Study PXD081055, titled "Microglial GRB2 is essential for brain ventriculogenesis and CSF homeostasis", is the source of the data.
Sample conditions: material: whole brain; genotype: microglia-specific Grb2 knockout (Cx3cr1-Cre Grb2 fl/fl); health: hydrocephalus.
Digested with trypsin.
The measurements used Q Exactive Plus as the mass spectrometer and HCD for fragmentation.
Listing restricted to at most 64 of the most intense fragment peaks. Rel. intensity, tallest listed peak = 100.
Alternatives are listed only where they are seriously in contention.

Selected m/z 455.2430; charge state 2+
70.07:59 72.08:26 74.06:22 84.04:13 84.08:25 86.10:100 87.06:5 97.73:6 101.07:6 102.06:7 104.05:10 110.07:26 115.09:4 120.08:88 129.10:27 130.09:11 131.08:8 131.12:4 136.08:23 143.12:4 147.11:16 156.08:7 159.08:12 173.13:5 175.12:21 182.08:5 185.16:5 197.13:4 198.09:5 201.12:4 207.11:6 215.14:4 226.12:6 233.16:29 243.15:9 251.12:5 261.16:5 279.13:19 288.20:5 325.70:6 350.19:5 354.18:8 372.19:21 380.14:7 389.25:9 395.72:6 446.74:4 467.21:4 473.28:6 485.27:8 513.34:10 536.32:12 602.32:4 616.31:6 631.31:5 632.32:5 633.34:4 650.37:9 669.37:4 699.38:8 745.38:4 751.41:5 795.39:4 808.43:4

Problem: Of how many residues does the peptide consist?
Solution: A total of 8 residues.

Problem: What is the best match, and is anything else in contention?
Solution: TGTNFTLR
Certainty: high

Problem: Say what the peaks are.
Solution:
- 74.06: a(1)
- 86.10: immonium L/I
- 87.06: immonium N
- 120.08: immonium F
- 131.08: a(2)
- 159.08: b(2)
- 175.12: y(1)
- 288.20: y(2)
- 389.25: y(3)
- 395.72: y(7)-H2O(2+)
- 536.32: y(4)
- 633.34: y(5)-NH3
- 650.37: y(5)
- 751.41: y(6)
- 808.43: y(7)

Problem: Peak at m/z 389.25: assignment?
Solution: The peak at m/z 389.25 belongs to y(3), i.e. the last 3 residues (TLR), charge 1+.

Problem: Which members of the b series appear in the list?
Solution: b2.

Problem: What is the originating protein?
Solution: Teneurin-4 (Tenm4, Q3UHK6), residues 74 to 81.

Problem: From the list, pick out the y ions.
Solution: y1, y2, y3, y4, y5, y6 and y7.